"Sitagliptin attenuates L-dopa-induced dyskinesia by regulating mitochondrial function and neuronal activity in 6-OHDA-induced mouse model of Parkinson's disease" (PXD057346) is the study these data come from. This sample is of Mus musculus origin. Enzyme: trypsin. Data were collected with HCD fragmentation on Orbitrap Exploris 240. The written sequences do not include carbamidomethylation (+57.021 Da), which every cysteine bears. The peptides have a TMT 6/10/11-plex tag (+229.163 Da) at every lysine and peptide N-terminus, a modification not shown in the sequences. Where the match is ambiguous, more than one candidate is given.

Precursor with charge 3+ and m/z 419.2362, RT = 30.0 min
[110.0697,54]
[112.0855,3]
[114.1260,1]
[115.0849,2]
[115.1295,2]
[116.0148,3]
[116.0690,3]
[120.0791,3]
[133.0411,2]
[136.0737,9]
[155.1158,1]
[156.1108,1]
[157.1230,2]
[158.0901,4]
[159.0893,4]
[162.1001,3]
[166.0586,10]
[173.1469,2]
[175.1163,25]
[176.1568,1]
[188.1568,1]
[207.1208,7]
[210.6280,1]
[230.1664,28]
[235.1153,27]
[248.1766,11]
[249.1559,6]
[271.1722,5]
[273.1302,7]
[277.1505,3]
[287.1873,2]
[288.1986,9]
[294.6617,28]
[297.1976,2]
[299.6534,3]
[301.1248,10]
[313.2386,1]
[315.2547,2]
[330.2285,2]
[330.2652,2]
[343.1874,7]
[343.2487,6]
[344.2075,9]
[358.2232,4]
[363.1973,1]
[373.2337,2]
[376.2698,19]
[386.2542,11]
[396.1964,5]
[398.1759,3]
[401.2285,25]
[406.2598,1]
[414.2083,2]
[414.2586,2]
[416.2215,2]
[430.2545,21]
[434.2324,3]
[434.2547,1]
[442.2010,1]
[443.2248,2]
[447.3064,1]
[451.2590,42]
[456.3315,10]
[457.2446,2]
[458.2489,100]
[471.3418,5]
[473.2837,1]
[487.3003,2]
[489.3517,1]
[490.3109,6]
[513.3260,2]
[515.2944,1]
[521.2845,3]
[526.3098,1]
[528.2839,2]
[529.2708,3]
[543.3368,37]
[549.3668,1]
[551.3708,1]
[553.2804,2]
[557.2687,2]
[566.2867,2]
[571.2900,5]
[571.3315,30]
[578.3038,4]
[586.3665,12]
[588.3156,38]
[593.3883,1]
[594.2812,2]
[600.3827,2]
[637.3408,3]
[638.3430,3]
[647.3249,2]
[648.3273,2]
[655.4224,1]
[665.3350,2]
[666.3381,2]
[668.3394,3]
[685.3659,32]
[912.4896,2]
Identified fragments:
* 110.0697 = imm. H
* 112.0855 = imm. R-NH3
* 136.0737 = imm. Y
* 158.0901 = y1-NH3
* 175.1163 = y1
* 207.1208 = int PH-CO
* 230.1664 = whole tag
* 235.1153 = int PH
* 249.1559 = int YL-CO
* 271.1722 = y2-NH3
* 273.1302 = int HY-CO
* 277.1505 = int YL
* 288.1986 = y2
* 294.6617 = y4 2+
* 301.1248 = int HY
* 343.1874 = y5 2+
* 344.2075 = b1
* 373.2337 = a2
* 398.1759 = int PHY
* 401.2285 = b2
* 414.2083 = int HYL
* 430.2545 = a3
* 434.2324 = y3-NH3
* 451.2590 = y3
* 458.2489 = b3
* 543.3368 = a4
* 571.2900 = y4-NH3
* 571.3315 = b4
* 588.3156 = y4
* 668.3394 = y5-NH3
* 685.3659 = y5
* 912.4896 = y8
Rank 1: NGGIPHYLR - 99%
Chemical formula: C54[13C]4H91N16[15N]O14
Monoisotopic mass: 1254.7036 Da
Cleavages seen: 8 of 8
Organism: Mus musculus
Measured neutral mass: 1254.687 Da
Residues whose order the peaks leave open: none